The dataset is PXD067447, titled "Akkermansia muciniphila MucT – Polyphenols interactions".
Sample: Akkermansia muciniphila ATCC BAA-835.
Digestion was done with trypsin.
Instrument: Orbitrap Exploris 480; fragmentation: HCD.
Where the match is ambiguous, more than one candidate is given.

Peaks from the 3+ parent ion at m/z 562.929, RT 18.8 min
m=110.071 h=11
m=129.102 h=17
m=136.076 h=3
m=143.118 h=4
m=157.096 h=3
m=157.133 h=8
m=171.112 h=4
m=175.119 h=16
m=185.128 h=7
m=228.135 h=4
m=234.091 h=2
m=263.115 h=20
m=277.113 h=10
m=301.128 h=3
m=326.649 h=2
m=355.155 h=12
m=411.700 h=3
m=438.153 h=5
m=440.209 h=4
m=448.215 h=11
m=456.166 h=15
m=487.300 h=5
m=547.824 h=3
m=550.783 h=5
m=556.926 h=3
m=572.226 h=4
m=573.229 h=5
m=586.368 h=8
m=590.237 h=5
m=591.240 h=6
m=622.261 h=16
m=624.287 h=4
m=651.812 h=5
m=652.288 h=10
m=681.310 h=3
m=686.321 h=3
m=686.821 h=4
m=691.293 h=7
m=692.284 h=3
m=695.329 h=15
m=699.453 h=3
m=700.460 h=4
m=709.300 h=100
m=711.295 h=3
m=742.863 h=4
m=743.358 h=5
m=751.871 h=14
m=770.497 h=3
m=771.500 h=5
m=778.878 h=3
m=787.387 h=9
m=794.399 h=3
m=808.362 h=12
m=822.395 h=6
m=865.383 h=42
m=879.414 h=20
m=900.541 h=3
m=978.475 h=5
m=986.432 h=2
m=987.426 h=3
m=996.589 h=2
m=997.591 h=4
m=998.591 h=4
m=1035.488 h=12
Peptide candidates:
1) HGASCPVGLGVSC[Propionamide]SADR (90%)
Calculated monoisotopic mass: 1685.7614 Da | Intensity explained: 48% | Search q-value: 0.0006 | Organism: Akkermansia muciniphila
Marked peaks:
110.07  imm(H)
129.10  internal-VG-CO
143.12  internal-GL-CO
157.10  internal-VG
171.11  internal-GL
175.12  y1
228.14  internal-GLG
277.11  b6^2
326.65  b7^2
355.16  b8^2
411.70  b9^2
438.15  b5-H2O
440.21  b10^2
448.22  y4
456.17  b5
556.93  precursor-H2O^3
622.26  y5
624.29  a7
652.29  b7
691.29  b8-H2O
794.40  a9
808.36  y7
822.40  b9
865.38  y8
879.41  b10
978.48  b11
1035.49  y10